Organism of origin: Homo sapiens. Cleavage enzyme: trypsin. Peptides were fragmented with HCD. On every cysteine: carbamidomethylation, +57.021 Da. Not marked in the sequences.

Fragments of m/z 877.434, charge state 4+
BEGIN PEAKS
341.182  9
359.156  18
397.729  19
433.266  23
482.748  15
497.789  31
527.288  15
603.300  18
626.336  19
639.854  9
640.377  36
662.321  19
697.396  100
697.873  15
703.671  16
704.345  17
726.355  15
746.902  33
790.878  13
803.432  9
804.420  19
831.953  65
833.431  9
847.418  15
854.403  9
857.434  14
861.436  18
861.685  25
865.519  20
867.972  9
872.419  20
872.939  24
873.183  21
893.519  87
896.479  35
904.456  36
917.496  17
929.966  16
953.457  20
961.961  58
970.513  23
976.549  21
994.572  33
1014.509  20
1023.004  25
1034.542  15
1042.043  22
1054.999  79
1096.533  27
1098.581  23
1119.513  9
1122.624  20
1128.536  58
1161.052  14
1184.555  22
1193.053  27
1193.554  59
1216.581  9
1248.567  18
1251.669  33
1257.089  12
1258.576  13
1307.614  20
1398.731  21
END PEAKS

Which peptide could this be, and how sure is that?
LREQLGPVTQEFWDNLEKETEGLRQEM(ox)SK
P(correct): 99%

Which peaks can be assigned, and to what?
b_6 at 697.396 | b_8 at 893.519 | y_17++ at 1054.999 | y_19++ isotope at 1193.554 | y_16++ at 961.961 | y_18++ at 1128.536 | y_15++ at 904.456 | b_5 at 640.377 | b_11 at 1251.669 | b_9 at 994.572 | b_9++ at 497.789 | y_19++ at 1193.053 | y_18-CH4SO++ at 1096.533 | precursor-CH4SO++++ isotope at 861.685 | y_17-CH4SO++ at 1023.004 | precursor-H2O++++ at 872.939 | y_19-NH3++ at 1184.555 | precursor-NH3++++ at 873.183 | b_9-H2O at 976.549 | b_12 at 1398.731 | y_16-NH3++ at 953.457 | b_10 at 1122.624 | a_8 at 865.519 | y_21++ at 1307.614 | b_11++ at 626.336 | b_7++ at 397.729 | y_11++ at 662.321 | precursor-CH4SO++++ at 861.436 | y_20-NH3++ at 1248.567 | int(TQE) at 359.156 | y_15+++ at 603.300 | y_16-CH4SO++ at 929.966 | y_17+++ at 703.671 | y_14++ at 847.418 | y_8++ at 482.748 | b_4 at 527.288 | y_12++ at 726.355 | y_19-CH4SO++ at 1161.052 | y_13++ at 790.878 | y_20++ at 1257.089 | y_18-H2O++ at 1119.513

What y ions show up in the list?
y8, y11, y12, y13, y14, y15, y16, y17, y18, y19, y20 and y21.

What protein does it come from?
Apolipoprotein A-I (APOA1, P02647), residues 84 to 112.